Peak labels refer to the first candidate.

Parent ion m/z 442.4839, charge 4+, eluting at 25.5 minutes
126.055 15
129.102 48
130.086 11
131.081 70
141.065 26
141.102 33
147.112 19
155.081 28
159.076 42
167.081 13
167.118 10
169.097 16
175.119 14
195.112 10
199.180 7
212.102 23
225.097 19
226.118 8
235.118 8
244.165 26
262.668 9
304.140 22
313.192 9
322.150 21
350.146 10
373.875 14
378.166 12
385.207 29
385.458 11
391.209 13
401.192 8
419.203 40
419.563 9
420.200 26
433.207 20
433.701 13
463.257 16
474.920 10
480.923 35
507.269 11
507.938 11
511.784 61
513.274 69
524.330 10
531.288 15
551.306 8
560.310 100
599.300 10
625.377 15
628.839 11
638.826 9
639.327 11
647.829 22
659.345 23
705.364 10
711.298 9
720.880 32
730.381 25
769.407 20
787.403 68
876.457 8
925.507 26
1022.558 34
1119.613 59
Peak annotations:
147.112,y1 +K
244.165,y2 +P
925.507,y8
463.257,y8^2+
1022.558,y9 +P
511.784,y9^2+
1119.613,y10 +P
560.310,y10^2+
373.875,y10^3+
628.839,y11^2+ +H
419.563,y11^3+
720.880,y13^2+ +PS
480.923,y13^3+
769.407,y14^2+ +P
513.274,y14^3+
385.207,y14^4+
159.076,b2 +AS
129.102,y1-H2O
130.086,y1-NH3
551.306,y10-H2O^2+
141.065,b2-H2O
212.102,b3-H2O
638.826,b13-NH3^2+
131.081,a2
141.102,internal AP-CO
167.118,internal PP-CO
169.097,internal AP
195.112,internal PP
225.097,internal SH
235.118,internal HP
304.140,internal PSH-H2O
322.150,internal PSH
419.203,internal PPSH
385.458,y14^4+ isotope
639.327,b13-NH3^2+ isotope
Top hit: ASAPPSHPPPTRPETPK
Conf.: 0.99
Also possible: none in contention
Modifications: none
Elemental formula: C78H123N23O24
Explained intensity: 69%
Backbone bonds with an ion: 9 of 16
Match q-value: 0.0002
Organism: Marchantia polymorpha

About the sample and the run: organism=Marchantia polymorpha. Digestion was done with trypsin. Fragmentation was carried out by HCD, with Orbitrap Exploris 480 as the instrument.